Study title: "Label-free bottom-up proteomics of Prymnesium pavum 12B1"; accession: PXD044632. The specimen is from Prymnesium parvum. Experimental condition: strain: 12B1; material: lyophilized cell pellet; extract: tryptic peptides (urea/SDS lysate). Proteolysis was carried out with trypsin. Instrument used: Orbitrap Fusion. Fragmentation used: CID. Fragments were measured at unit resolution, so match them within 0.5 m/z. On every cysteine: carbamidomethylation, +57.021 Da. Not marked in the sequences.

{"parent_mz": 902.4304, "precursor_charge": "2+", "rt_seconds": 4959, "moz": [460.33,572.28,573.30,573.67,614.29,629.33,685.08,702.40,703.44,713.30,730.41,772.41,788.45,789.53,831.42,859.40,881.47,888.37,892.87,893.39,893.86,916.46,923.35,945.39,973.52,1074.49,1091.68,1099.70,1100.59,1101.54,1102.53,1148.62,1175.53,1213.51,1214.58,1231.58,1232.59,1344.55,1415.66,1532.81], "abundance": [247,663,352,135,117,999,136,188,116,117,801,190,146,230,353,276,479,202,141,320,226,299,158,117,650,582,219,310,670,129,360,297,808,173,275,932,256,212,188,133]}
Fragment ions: y4+ 572.28, y5+ 629.33, y6+ 730.41, y7+ 859.40, y8+ 916.46, y9+ 973.52, y10+ 1102.53, y11+ 1231.58, y12+ 1344.55, y13+ 1415.66, y14++ 772.41, b4+ 460.33, b6+ 702.40, b7+ 831.42, b8+ 888.37, b9+ 945.39, b10+ 1074.49, b11+ 1175.53, b12+ 1232.59, y6-NH3+ 713.30, y11-H2O+ 1213.51, b12-H2O+ 1214.58, p-H2O++ 893.39
Top hit: FIQAIEEGGETGPNWR 99%
Formula: C80H118N22O26
Explained intensity: 70%
Backbone bonds with an ion: 11 of 15
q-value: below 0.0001
Source protein: ENTH domain-containing protein (AB1Y20_023036, A0AB34JD78)
Position in protein: 144-159
Observed mass: 1802.846 Da
Order not shown by the fragments: F1-I2, P13-R16